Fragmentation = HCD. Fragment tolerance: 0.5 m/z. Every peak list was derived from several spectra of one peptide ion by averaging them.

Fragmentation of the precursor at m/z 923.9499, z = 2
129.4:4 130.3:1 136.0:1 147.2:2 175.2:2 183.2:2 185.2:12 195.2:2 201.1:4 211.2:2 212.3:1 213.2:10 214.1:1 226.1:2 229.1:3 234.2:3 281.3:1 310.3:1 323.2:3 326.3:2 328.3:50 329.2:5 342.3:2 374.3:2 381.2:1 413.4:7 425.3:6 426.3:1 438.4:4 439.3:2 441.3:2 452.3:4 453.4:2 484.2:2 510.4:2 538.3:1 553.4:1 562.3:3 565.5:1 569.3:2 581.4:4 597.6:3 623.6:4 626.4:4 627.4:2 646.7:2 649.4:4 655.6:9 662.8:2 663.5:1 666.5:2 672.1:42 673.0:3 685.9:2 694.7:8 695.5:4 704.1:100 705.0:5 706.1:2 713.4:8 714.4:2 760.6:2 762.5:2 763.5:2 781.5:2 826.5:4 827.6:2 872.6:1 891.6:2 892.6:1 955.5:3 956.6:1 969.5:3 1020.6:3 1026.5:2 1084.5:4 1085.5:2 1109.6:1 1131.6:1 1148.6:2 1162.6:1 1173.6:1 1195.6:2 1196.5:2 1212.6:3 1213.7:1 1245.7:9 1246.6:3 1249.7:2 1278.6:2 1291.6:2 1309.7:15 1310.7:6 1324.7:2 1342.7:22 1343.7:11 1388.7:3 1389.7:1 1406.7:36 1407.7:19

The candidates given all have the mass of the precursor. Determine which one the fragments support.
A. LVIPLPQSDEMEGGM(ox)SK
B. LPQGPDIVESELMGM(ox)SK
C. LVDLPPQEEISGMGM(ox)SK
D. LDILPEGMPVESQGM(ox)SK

C, i.e. LVDLPPQEEISGMGM(ox)SK.

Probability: 95%
Fragment assignments:
147.2 y1
185.2 a2
213.2 b2
234.2 y2
328.3 b3
413.4 a4
438.4 y4
441.3 b4
510.4 a5
626.4 y6
627.4 y6 13C
655.6 y12²⁺
704.1 y13²⁺
713.4 y7
714.4 y7 13C
763.5 b7
826.5 y8
827.6 y8 13C
955.5 y9
956.6 y9 13C
1084.5 y10
1085.5 y10 13C
1212.6 y11
1213.7 y11 13C
1309.7 y12
1310.7 y12 13C
1388.7 y13-H2O
1406.7 y13
1407.7 y13 13C